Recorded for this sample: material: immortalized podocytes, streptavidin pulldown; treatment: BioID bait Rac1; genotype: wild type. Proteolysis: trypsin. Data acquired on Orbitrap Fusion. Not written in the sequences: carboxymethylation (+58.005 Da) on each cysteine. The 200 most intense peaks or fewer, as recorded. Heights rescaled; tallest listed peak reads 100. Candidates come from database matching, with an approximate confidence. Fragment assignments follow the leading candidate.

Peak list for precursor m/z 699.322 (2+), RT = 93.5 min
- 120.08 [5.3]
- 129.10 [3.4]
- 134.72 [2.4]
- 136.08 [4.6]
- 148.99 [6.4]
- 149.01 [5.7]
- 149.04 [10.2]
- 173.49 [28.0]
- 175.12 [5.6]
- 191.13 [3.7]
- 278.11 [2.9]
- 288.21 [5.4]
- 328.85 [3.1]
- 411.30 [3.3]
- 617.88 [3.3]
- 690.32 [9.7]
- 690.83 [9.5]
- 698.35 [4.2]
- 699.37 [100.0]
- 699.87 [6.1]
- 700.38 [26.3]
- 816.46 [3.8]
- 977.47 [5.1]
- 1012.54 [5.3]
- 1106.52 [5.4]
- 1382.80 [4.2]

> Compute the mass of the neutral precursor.
1396.629 Da. Working: subtract the proton mass 1.00728 from the m/z, then multiply by 2.

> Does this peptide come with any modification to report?
No, none.

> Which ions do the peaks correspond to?
- 175.12: y1 +R
- 288.21: y2 +L
- 816.46: y7
- 977.47: y8 +C
- 1106.52: y9 +E
- 690.32: precursor-H2O 2+
- 136.08: imm Y

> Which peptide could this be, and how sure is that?
QYECSLEQALR
Est. probability: 99%